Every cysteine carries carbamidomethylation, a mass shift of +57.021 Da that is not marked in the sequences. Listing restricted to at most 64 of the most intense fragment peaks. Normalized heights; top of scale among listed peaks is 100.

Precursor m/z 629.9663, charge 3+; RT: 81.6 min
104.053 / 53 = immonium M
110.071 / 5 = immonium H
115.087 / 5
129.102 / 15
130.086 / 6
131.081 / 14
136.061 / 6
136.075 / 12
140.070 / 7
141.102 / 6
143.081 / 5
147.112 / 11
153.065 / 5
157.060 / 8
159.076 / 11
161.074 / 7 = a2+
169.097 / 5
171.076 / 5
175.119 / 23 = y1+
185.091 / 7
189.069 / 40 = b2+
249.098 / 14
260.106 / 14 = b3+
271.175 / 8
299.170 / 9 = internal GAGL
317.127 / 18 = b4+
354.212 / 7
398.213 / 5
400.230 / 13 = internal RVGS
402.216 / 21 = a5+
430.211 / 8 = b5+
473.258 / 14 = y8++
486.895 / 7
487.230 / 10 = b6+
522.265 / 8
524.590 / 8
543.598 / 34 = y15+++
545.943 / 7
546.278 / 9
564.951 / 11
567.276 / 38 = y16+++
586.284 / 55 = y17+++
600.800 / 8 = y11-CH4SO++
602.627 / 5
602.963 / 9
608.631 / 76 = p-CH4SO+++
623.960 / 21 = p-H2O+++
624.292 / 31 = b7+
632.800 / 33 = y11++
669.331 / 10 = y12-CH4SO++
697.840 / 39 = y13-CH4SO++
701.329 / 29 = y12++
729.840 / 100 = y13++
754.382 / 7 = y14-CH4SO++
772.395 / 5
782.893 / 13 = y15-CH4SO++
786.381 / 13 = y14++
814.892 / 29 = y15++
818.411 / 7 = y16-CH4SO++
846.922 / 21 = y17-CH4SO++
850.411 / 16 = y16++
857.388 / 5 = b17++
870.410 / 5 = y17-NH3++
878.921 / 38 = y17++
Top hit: MGAGLGHGM(ox)DRVGSEIER (very high, 99%)
PTMs: oxidation on M9; Molecular formula: C75H126N26O27S2; Share of listed intensity explained: 79%; Cleavages seen: 9 of 17; Protein match: Heterogeneous nuclear ribonucleoprotein M (HNRNPM, P52272); Location: 419-436; Species: Homo sapiens; Precursor neutral mass: 1886.877 Da; Residues whose order the peaks leave open: G8-D10, R11-E17

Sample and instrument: This sample is of Homo sapiens origin. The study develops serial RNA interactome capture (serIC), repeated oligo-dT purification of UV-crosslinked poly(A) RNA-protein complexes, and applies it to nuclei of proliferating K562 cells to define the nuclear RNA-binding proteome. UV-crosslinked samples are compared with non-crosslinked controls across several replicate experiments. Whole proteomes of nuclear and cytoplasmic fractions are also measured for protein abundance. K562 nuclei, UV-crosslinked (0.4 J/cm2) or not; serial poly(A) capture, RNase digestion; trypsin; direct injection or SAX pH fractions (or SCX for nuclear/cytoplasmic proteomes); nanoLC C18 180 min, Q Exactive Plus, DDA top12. Sample details: strain: K562; material: nuclei; treatment: UV crosslinking; dose: 0.4 J/cm2 UVC; extract: serial poly(A) RNA interactome capture; method: nanoLC-MS/MS Q Exactive Plus, data-dependent; fraction: strong anion exchange pH 11. Proteolysis was carried out with trypsin. Precursors were fragmented using HCD.